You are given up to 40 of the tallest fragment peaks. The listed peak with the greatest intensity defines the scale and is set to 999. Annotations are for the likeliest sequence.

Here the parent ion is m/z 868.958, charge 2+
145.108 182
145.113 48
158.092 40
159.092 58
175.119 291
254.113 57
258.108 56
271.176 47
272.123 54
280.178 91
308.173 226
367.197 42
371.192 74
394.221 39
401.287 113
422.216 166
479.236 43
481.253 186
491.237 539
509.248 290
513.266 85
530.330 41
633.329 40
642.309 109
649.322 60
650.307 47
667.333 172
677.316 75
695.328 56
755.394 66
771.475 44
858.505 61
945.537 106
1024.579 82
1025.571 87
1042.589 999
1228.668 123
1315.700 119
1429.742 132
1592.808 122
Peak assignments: 175.119 [y_1+], 401.287 [y_3+], 530.330 [y_4+], 771.475 [y_6+], 858.505 [y_7+], 945.537 [y_8+], 1042.589 [y_9+], 1228.668 [y_10+], 1315.700 [y_11+], 1429.742 [y_12+], 308.173 [b_1+], 422.216 [b_2+], 509.248 [b_3+], 695.328 [b_4+], 158.092 [y_1-NH3+], 271.176 [y_2-NH3+], 1024.579 [y_9-H2O+], 1025.571 [y_9-NH3+], 491.237 [b_3-H2O+], 677.316 [b_4-H2O+], 280.178 [a_1+], 394.221 [a_2+], 481.253 [a_3+], 667.333 [a_4+], 254.113 [int PSS-H2O], 258.108 [int QE], 272.123 [int PSS], 371.192 [int LQE], 513.266 [int PSSLQ], 642.309 [int PSSLQE], 159.092 [imm W], 145.108 [tag ion]
Best hit: [+144.1021]-YNSWPSSLQELLR - 99%
Theoretical neutral mass: 1735.9015 Da
Backbone bonds with an ion: 10 of 12
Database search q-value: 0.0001
From protein: UDP-glucose:glycoprotein glucosyltransferase 1 (Uggt1, Q6P5E4)
Species: Mus musculus

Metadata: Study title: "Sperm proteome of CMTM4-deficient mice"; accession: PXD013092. The biological material was derived from Mus musculus. Experimental condition: material: sperm; itraq mix: Cmtm4 knockout and wild type. Proteins were subjected to digestion with trypsin. Spectra from Q Exactive.